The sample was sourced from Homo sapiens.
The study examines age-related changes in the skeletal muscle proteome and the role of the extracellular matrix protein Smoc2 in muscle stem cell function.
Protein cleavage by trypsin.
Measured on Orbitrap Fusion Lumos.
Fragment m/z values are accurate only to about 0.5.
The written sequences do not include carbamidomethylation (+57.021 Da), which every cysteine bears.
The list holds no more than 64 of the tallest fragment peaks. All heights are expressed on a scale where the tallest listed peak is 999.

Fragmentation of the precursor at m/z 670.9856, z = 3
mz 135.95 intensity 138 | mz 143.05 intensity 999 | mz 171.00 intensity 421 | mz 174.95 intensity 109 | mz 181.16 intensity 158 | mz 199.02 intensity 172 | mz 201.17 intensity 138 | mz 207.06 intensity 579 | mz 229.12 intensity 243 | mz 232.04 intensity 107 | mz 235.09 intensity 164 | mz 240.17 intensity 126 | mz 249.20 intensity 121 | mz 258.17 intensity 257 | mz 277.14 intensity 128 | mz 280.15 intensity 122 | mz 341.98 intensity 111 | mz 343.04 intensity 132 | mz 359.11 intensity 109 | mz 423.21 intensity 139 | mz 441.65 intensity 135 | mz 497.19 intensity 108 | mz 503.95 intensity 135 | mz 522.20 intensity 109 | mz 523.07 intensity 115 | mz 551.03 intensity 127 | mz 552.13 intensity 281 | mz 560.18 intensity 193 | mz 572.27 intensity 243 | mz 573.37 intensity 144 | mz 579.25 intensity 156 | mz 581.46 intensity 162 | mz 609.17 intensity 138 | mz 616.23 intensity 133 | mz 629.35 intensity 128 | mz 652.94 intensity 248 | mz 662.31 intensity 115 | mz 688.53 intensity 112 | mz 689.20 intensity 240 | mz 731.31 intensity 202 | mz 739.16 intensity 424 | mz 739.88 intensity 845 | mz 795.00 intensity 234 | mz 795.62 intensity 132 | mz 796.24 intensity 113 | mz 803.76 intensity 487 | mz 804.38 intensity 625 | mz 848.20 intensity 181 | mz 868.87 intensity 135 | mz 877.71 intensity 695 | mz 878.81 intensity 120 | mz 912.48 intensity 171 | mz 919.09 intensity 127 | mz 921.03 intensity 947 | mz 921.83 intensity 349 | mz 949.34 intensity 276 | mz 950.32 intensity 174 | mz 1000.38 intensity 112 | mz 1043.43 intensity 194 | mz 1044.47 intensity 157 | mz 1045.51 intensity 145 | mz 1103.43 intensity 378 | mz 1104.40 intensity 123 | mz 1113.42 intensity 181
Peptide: GLSFETTDDSLREHFEK
Certainty: very strong
Alternative assignments: none
Mods: none
Matched intensity: 36%
Bonds covered: 8 of 16
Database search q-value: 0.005
Species: Homo sapiens
Cleavage: one end was not made by the enzyme
Labelled peaks:
mz 135.95 intensity 138 none | mz 143.05 intensity 999 a2 | mz 171.00 intensity 421 b2 | mz 174.95 intensity 109 none | mz 181.16 intensity 158 none | mz 199.02 intensity 172 none | mz 201.17 intensity 138 none | mz 207.06 intensity 579 none | mz 229.12 intensity 243 none | mz 232.04 intensity 107 none | mz 235.09 intensity 164 none | mz 240.17 intensity 126 none | mz 249.20 intensity 121 none | mz 258.17 intensity 257 b3 or y2-H2O | mz 277.14 intensity 128 none | mz 280.15 intensity 122 none | mz 341.98 intensity 111 none | mz 343.04 intensity 132 none | mz 359.11 intensity 109 none | mz 423.21 intensity 139 y3 | mz 441.65 intensity 135 none | mz 497.19 intensity 108 none | mz 503.95 intensity 135 none | mz 522.20 intensity 109 none | mz 523.07 intensity 115 y8++ | mz 551.03 intensity 127 none | mz 552.13 intensity 281 none | mz 560.18 intensity 193 y4 | mz 572.27 intensity 243 none | mz 573.37 intensity 144 none | mz 579.25 intensity 156 none | mz 581.46 intensity 162 none | mz 609.17 intensity 138 none | mz 616.23 intensity 133 none | mz 629.35 intensity 128 none | mz 652.94 intensity 248 b12-H2O++ | mz 662.31 intensity 115 none | mz 688.53 intensity 112 none | mz 689.20 intensity 240 y5 | mz 731.31 intensity 202 none | mz 739.16 intensity 424 y12++ | mz 739.88 intensity 845 none | mz 795.00 intensity 234 b14++ or y13-H2O++ | mz 795.62 intensity 132 none | mz 796.24 intensity 113 none | mz 803.76 intensity 487 y13++ | mz 804.38 intensity 625 none | mz 848.20 intensity 181 none | mz 868.87 intensity 135 none | mz 877.71 intensity 695 y14++ | mz 878.81 intensity 120 none | mz 912.48 intensity 171 none | mz 919.09 intensity 127 none | mz 921.03 intensity 947 y15++ | mz 921.83 intensity 349 none | mz 949.34 intensity 276 none | mz 950.32 intensity 174 none | mz 1000.38 intensity 112 none | mz 1043.43 intensity 194 none | mz 1044.47 intensity 157 none | mz 1045.51 intensity 145 none | mz 1103.43 intensity 378 none | mz 1104.40 intensity 123 none | mz 1113.42 intensity 181 none